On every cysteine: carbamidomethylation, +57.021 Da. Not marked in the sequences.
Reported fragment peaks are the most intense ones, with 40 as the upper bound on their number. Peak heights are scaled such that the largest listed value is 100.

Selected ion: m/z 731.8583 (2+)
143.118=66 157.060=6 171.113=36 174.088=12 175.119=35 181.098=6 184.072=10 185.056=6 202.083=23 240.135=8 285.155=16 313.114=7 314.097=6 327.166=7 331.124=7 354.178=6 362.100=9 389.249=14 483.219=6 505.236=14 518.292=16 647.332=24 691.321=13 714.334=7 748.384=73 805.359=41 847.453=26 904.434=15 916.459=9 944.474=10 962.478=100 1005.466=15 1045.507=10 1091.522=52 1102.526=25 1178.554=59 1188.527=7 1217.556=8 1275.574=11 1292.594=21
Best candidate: GLNSES(+27.99)VTEETLR
Assignment confidence: 90%
Alternative assignments: n/a
Modifications: formylation on S6
Monoisotopic mass: 1461.6947 Da
Share of listed intensity explained: 75%
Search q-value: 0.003
Species: Rattus norvegicus
Observed mass: 1461.702 Da
Order not shown by the fragments: G1-L2, T11-L12
Annotation: 962.478: y8 | 748.384: y6 | 143.118: a2 | 1178.554: y10 | 1091.522: y9 | 171.113: b2 | 175.119: y1 | 847.453: y7 | 647.332: y5 | 202.083: int. NS | 1292.594: y11 | 518.292: y4 | 285.155: b3 | 389.249: y3 | 174.088: int. NS-CO | 1275.574: y11-NH3 | 944.474: y8-H2O | 184.072: int. NS-H2O | 331.124: int. NSE | 313.114: int. NSE-H2O | 483.219: b5-H2O | 354.178: b4-H2O

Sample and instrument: The biological material was derived from Rattus norvegicus. Conditions of this sample: strain: Sprague-Dawley; material: liver; treatment: disulfiram; dose: 100 mg/kg body weight; medium: standard diet; time: 12 weeks. The sample was digested using trypsin. Acquired on Q Exactive with HCD.